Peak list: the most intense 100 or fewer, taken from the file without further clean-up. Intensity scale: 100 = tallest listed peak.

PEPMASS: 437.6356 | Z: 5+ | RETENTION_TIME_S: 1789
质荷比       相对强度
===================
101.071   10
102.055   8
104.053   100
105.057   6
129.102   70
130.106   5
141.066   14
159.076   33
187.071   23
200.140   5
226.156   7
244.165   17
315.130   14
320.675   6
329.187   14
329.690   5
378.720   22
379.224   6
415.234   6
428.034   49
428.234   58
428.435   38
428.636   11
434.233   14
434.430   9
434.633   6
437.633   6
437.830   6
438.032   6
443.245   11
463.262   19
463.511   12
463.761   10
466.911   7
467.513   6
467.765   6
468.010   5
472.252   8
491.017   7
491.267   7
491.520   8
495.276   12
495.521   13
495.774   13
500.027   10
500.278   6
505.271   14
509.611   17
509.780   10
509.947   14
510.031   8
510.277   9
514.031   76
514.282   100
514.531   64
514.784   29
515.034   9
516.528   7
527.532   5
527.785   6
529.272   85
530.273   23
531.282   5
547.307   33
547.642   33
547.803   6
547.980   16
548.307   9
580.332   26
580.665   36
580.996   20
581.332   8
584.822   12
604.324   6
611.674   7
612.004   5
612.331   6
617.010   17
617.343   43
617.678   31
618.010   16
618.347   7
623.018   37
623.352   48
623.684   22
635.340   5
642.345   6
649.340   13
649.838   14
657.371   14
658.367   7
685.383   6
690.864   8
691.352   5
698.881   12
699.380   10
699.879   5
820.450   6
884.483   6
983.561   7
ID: MGEQVLKRLEDEVKGGGNPK - confident
Mods: none | Precursor error: +2.2 ppm | Intensity explained: 46% | Bond coverage: 12 of 19 | Species: Akkermansia muciniphila | Precursor neutral mass: 2183.142 Da
Peaks accounted for: [(101.07, "Q immonium"), (102.06, "E immonium"), (104.05, "M immonium"), (105.06, "M immonium 13C"), (129.10, "y1-H2O"), (130.11, "y1-H2O 13C"), (226.16, "y2-H2O"), (244.17, "y2"), (315.13, "internal-GEQ"), (320.68, "y7-NH3++"), (329.19, "y7++"), (329.69, "y7++ 13C"), (378.72, "y8++"), (379.22, "y8++ 13C"), (415.23, "y4"), (434.23, "p-NH3^5"), (434.43, "p-NH3^5 13C"), (434.63, "p-NH3^5 13C2"), (437.63, "p^5"), (437.83, "p^5 13C"), (438.03, "p^5 13C2"), (443.25, "y9++"), (466.91, "y13+++"), (472.25, "y5"), (509.61, "y14+++"), (509.95, "y14+++ 13C"), (510.28, "y14+++ 13C2"), (529.27, "y6"), (530.27, "y6 13C"), (547.31, "y15+++"), (547.64, "y15+++ 13C"), (547.98, "y15+++ 13C2"), (580.33, "y16+++"), (580.67, "y16+++ 13C"), (581.00, "y16+++ 13C2"), (581.33, "y16+++ 13C3"), (623.02, "y17+++"), (623.35, "y17+++ 13C"), (623.68, "y17+++ 13C2"), (657.37, "y7"), (690.86, "y13-H2O++"), (691.35, "y13-NH3++"), (820.45, "y15++")]

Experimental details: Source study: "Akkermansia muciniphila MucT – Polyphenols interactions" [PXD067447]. The sample material stems from Akkermansia muciniphila ATCC BAA-835. Experimental condition: strain: MucT (ATCC BAA-835); material: cells; medium: basal medium; treatment: vehicle control; time: 21 h. The peptides come from proteins digested with trypsin. Fragment spectra were generated by HCD and measured on Orbitrap Exploris 480.